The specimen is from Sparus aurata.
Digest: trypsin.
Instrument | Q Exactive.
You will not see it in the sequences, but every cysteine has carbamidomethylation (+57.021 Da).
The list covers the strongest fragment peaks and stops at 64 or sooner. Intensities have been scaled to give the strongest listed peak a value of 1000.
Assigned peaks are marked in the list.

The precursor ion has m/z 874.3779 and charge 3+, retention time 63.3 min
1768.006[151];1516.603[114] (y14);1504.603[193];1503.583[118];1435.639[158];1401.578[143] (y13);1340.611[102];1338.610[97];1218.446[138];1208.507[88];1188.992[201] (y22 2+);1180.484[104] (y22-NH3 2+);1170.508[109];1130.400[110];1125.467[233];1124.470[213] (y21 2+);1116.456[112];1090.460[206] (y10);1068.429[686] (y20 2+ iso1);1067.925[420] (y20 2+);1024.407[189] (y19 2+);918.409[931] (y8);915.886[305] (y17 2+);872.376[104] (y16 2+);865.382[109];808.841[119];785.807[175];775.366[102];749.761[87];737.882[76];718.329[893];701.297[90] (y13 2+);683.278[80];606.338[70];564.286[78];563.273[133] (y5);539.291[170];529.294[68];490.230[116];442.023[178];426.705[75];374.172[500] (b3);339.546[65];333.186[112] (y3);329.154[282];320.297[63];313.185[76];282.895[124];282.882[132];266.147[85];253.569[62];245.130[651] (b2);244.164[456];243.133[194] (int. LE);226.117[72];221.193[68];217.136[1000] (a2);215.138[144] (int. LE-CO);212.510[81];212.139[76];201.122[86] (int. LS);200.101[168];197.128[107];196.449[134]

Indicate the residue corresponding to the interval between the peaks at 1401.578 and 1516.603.
Observed difference: 115.025. Matching residue: aspartate (D). Residue mass: 115.027.

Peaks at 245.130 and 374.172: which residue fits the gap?
For a gap of 129.042, the match is glutamate (E), with residue mass 129.043.

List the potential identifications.
MLELSGCSQVDSSHGDPEETETGR
Certainty: confident, 99%

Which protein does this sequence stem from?
GRIP and coiled-coil domain containing 2 (GCC2, A0A671X7U7), residues 304 to 327.

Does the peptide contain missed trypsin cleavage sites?
The peptide contains none.